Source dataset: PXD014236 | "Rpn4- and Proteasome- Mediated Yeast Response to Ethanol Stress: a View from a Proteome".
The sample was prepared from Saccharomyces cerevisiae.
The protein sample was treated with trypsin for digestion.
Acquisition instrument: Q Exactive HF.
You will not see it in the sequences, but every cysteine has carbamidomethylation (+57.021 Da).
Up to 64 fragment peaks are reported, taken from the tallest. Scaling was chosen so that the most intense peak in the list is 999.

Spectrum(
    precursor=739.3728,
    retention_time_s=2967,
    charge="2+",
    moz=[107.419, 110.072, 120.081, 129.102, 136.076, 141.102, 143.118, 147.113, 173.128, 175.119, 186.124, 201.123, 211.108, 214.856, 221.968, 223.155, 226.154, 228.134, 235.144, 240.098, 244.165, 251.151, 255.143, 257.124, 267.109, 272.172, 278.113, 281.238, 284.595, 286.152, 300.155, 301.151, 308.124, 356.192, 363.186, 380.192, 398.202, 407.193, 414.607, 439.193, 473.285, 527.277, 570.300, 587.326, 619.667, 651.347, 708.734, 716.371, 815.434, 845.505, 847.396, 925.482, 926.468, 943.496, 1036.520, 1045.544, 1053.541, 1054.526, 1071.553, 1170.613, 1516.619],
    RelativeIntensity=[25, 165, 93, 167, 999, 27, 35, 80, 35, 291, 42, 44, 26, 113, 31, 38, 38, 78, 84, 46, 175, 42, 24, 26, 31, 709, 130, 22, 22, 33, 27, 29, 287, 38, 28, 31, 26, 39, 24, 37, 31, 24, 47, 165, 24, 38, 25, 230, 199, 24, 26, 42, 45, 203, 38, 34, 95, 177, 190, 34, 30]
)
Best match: SGYVQQVENGIQR
Confidence: 0.99
Modifications: none | Theoretical neutral mass: 1476.7321 Da | Error: -0.7 ppm | Explained intensity: 55% | Source protein: Fumarate hydratase, mitochondrial (FUM1, P08417) | Protein positions: 227-239 | Peptide ends: one end was not made by the enzyme | Order not fixed by the main ion series: S1-Y3, G10-Q12
Assignments: Y immonium 136.076, y1 175.119, internal-VQ 228.134, internal-QQ 257.124, y2-NH3 286.152, b3 308.124, internal-VQQ 356.192, b4 407.193, y4 473.285, y9-H2O++ 527.277, y5-NH3 570.300, y5 587.326, y6 716.371, y7 815.434, y8-H2O 925.482, y8-NH3 926.468, y8 943.496, y9-H2O 1053.541, y9-NH3 1054.526, y9 1071.553, y10 1170.613